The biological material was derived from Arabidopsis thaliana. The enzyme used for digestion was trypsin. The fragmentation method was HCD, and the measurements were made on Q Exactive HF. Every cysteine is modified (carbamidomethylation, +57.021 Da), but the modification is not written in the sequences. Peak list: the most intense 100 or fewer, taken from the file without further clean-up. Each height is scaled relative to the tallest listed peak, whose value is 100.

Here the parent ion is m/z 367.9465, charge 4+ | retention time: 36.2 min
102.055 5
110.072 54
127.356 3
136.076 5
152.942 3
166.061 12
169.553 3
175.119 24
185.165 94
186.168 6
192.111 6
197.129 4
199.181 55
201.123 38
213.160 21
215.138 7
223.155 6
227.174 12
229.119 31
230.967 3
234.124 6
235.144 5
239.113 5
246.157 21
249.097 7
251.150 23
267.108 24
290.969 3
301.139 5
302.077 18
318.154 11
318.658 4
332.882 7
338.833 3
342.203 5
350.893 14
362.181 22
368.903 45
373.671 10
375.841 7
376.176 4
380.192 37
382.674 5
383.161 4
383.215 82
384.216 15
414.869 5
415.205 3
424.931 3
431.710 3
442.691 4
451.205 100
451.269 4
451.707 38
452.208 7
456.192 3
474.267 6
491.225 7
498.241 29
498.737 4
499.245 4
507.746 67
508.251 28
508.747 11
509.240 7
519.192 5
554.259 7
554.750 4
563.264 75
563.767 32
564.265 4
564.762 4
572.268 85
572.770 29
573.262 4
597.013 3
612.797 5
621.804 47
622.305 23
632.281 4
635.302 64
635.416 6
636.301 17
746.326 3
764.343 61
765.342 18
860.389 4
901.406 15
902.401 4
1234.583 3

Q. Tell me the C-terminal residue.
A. R, that is, arginine.

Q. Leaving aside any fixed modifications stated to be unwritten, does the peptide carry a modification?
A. No modification to report.

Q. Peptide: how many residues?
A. Residues: 12.

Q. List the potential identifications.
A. ILVELHEHDHAR (99%)

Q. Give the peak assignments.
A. 102.055 [immonium E]; 110.072 [immonium H]; 175.119 [y1]; 185.165 [int LV-CO]; 186.168 [int LV-CO iso1]; 192.111 [y3++]; 199.181 [a2]; 201.123 [int VE-CO]; 213.160 [int LV]; 223.155 [int LH-CO]; 227.174 [b2]; 229.119 [int VE]; 239.113 [int HE-CO]; 246.157 [y2]; 249.097 [int HE-H2O]; 251.150 [int LH]; 267.108 [int HE]; 301.139 [y7+++]; 318.154 [y5++]; 318.658 [y5++ iso1]; 338.833 [y8+++]; 342.203 [int LVE]; 362.181 [int ELH-H2O]; 373.671 [y6-H2O++]; 380.192 [int ELH]; 382.674 [y6++]; 383.215 [y3]; 384.216 [y3 iso1]; 414.869 [y10+++]; 415.205 [y10+++ iso1]; 442.691 [y7-NH3++]; 451.205 [y7++]; 451.707 [y7++ iso1]; 452.208 [y7++ iso2]; 498.241 [y4]; 499.245 [y4 iso1]; 507.746 [y8++]; 508.251 [y8++ iso1]; 519.192 [int HEHD]; 563.264 [y9-H2O++]; 563.767 [y9-H2O++ iso1]; 564.265 [y9-H2O++ iso2]; 564.762 [y9-H2O++ iso3]; 572.268 [y9++]; 572.770 [y9++ iso1]; 612.797 [y10-H2O++]; 621.804 [y10++]; 622.305 [y10++ iso1]; 635.302 [y5]; 636.301 [y5 iso1]; 746.326 [y6-H2O]; 764.343 [y6]; 765.342 [y6 iso1]; 901.406 [y7]

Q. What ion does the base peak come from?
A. At m/z 451.205 the ion is y7++, which denotes the last 7 residues (HEHDHAR), charge 2+.

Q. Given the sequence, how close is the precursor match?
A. m/z calculated: 367.9468. Resulting error: -0.9 ppm.

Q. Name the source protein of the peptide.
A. Transcriptional repressor ILP1 (ILP1, Q9FNN3), residues 885 to 896 (shared; other genes: 1).